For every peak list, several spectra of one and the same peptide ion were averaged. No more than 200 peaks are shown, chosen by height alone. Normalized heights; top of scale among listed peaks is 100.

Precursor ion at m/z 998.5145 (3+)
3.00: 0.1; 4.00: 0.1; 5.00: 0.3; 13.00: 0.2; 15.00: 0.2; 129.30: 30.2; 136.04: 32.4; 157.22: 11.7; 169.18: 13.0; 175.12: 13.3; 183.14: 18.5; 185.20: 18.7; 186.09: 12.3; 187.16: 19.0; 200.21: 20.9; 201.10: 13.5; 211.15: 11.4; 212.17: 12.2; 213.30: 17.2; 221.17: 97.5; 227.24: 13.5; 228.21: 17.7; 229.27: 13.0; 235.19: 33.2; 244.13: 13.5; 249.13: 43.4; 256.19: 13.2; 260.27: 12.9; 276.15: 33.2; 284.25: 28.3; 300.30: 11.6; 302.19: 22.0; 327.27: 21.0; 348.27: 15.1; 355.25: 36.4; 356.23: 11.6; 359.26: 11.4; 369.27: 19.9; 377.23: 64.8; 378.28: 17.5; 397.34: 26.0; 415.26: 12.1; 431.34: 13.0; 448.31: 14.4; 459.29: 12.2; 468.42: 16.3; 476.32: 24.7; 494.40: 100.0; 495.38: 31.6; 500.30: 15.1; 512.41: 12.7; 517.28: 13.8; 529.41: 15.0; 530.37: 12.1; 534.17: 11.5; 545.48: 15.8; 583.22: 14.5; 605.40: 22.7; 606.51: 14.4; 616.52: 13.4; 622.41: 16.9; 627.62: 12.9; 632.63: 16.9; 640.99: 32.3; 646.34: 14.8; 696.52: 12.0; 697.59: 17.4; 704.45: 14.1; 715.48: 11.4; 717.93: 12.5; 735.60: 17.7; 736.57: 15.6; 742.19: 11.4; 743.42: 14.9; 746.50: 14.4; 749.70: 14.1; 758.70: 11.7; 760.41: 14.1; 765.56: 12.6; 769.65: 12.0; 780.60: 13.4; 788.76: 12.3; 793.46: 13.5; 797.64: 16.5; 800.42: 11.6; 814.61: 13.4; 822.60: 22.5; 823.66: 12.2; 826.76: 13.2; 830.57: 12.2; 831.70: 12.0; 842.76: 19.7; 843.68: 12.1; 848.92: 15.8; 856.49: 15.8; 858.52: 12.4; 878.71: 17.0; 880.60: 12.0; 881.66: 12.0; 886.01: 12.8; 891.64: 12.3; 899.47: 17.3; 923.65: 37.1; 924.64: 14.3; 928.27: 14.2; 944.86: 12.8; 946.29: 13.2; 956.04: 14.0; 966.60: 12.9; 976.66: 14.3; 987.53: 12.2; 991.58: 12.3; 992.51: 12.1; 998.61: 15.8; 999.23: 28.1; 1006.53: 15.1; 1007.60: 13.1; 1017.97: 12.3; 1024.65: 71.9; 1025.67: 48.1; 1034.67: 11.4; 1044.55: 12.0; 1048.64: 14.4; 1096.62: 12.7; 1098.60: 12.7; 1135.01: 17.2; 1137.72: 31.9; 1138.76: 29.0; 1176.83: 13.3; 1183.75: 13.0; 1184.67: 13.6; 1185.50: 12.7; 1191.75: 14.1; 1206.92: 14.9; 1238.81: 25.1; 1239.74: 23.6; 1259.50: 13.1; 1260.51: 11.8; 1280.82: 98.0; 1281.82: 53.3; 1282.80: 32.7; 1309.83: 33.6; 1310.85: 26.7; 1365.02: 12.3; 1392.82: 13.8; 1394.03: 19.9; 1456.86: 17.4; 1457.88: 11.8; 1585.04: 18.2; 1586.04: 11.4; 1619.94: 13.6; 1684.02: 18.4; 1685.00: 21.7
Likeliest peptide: TFQVADGELSYVVQM(+15.99)ATITTSLQPHLK - near certain, 99%
Modifications: oxidation on M15
Chemical formula: C133H213N33O43S
Order not fixed by the main ion series: T1-F2, A5-S10, Y11-V12, V13-Q14, L26-K27
Peaks accounted for:
136.04  imm Y
221.17  a2
249.13  b2
260.27  y2
359.26  b3-18
377.23  b3
378.28  b3+i
397.34  y3
448.31  a4
459.29  b4-17
476.32  b4
494.40  y4
495.38  y4+i
605.40  y5-17
622.41  y5
735.60  y6
769.65  b14(2+)
822.60  y7
823.66  y7+i
842.76  y15(2+)
878.71  b16(2+)
923.65  y8
924.64  y8+i
1024.65  y9
1025.67  y9+i
1048.64  b10
1137.72  y10
1138.76  y10+i
1238.81  y11
1239.74  y11+i
1309.83  y12
1310.85  y12+i
1456.86  y13
1457.88  y13+i
1684.02  y15

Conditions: The sample was obtained from Zea mays. For these spectra the fragmentation method was HCD. Fragment m/z values are accurate only to about 0.5.